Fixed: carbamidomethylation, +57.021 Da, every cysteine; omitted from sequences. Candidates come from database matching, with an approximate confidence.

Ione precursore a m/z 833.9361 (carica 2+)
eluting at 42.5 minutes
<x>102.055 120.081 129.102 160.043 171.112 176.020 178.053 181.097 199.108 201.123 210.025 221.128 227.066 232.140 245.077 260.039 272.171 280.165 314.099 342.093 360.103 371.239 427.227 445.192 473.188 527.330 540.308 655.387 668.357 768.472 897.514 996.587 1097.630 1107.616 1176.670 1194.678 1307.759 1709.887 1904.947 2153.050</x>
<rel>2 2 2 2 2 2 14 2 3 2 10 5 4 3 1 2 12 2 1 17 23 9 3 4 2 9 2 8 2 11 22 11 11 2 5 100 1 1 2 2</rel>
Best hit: EDDLPTVELQGVVPR, 99%
PTMs: none
Formula: C72H119N19O26
Monoisotopic mass: 1665.8574 Da
Precursor error: +0.2 ppm
Matched intensity: 83%
Protein match: Coagulation factor XIII A chain (F13A1, P00488)
Residues: 24-38
Organism: Homo sapiens
Neutral mass: 1665.858 Da
Peak annotations:
* 272.17 = y2
* 371.24 = y3
* 527.33 = y5
* 655.39 = y6
* 768.47 = y7
* 897.51 = y8
* 996.59 = y9
* 1097.63 = y10
* 1194.68 = y11
* 1307.76 = y12
* 245.08 = b2
* 360.10 = b3
* 473.19 = b4
* 540.31 = y10-H2O²⁺
* 1176.67 = y11-H2O
* 227.07 = b2-H2O
* 342.09 = b3-H2O
* 102.06 = a1
* 445.19 = a4
* 171.11 = PT-CO internal
* 181.10 = PT-H2O internal
* 199.11 = PT internal
* 201.12 = TV internal
* 668.36 = PTVELQ internal

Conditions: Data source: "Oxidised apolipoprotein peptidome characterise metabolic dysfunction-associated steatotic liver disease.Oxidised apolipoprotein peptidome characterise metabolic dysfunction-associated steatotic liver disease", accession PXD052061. Material from Homo sapiens was analysed. Conditions of this sample: material: serum. Digestion: none; peptides measured without protease treatment. The data come from Q Exactive.